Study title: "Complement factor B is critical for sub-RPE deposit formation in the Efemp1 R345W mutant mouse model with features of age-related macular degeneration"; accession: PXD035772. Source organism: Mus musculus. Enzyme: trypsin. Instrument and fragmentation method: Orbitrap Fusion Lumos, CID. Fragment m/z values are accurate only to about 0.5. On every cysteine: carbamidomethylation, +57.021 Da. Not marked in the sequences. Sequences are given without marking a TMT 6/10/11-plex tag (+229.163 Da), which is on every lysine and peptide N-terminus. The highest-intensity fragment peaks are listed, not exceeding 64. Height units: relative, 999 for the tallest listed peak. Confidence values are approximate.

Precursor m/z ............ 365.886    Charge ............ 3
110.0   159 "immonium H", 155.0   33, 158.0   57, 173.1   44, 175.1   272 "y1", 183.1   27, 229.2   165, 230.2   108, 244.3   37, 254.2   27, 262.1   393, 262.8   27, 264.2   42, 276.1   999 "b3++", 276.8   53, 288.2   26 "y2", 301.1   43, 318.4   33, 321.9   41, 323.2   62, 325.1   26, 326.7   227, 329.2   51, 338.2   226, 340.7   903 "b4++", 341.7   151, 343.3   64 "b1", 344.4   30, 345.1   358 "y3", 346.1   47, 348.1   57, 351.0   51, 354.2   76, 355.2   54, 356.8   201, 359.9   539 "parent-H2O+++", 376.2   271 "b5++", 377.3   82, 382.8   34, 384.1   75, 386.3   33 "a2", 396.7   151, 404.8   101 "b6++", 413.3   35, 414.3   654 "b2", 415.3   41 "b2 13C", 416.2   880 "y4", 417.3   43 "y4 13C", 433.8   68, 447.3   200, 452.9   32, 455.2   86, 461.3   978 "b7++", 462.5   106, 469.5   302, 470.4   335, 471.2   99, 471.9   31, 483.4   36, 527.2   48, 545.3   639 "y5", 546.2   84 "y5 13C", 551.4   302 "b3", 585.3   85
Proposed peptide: LAHEAGLR, probability 0.99
Mods: only the fixed ones; Intensity explained: 64%; Cleavages seen: 7 of 7; Protein: TBC1 domain family member 2A (Tbc1d2, B1AVH7); Position in protein: 389-396; Measured neutral mass: 1094.636 Da